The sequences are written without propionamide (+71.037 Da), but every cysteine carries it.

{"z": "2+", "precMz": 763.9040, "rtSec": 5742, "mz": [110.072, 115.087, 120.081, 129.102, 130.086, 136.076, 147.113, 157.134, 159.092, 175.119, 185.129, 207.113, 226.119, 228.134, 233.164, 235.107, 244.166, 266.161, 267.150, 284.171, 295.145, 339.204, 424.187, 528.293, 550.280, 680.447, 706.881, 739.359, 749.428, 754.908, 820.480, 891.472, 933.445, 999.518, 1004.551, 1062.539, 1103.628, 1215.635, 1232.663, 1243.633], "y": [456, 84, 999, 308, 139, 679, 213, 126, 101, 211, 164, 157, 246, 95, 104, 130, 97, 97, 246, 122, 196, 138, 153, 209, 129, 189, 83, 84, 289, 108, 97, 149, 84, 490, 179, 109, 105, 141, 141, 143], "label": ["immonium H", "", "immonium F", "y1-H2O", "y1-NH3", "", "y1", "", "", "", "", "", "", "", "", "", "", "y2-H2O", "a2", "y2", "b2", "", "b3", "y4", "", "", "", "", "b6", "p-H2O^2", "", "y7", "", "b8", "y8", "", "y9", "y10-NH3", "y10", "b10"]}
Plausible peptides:
* FFEVILIDPFHK, carrying a sodium ion in place of a proton (+21.982 Da) at an undetermined site [0.90]
Protein: Large ribosomal subunit protein eL15 (RPL15, P61313) | Location: 129-140

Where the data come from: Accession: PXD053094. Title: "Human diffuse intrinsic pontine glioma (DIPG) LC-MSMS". Organism of origin: Homo sapiens. Sample details: material: anti-Flag immunoprecipitate from whole-cell lysate; extract: Flag affinity pull-down, SDS-PAGE gel bands. Enzymatic digestion was performed using trypsin. Precursors were fragmented using HCD; instrument: Q Exactive HF.